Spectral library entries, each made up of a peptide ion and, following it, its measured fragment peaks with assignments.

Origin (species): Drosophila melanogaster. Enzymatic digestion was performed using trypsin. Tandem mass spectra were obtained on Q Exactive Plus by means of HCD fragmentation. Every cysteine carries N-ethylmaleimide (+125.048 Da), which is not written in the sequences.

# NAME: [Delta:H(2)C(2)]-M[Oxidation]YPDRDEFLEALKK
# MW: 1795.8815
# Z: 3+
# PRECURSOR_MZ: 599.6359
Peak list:
129.102   701 y1-H2O
130.087   173 y1-NH3
136.076   135 imm Y
147.113   248 y1
157.134   84
159.092   75
159.113   453
174.058   66 b1
175.119   117
183.113   49
187.108   255
196.145   92
197.129   57
200.139   103
201.124   101
215.139   96
224.139   92
228.134   54
229.118   102
233.165   60
242.150   133
242.187   54
245.129   358
275.208   97 y2
309.127   482 a2
324.192   62
337.122   109 b2
459.330   65 y4
475.189   65 b7 2+
520.289   107
548.725   64 b8 2+
558.326   49
578.302   630 precursor-CH4SO 3+
588.371   79 y5
593.339   101
615.328   54
628.359   64
635.314   85
637.787   74
673.308   86
676.329   82
692.883   63
701.456   76 y6
722.385   67 y12-NH3 2+
723.336   109
725.394   92
728.402   105
730.891   1000 y12 2+
732.871   99
774.406   65
777.934   117
782.384   154
795.474   69
806.405   194
808.898   78
812.422   55 y13 2+
813.425   119
870.400   49
911.425   142
1002.453   53
1010.495   143
1073.490   61
1096.443   68 b8
1186.576   106
Conf.: 90%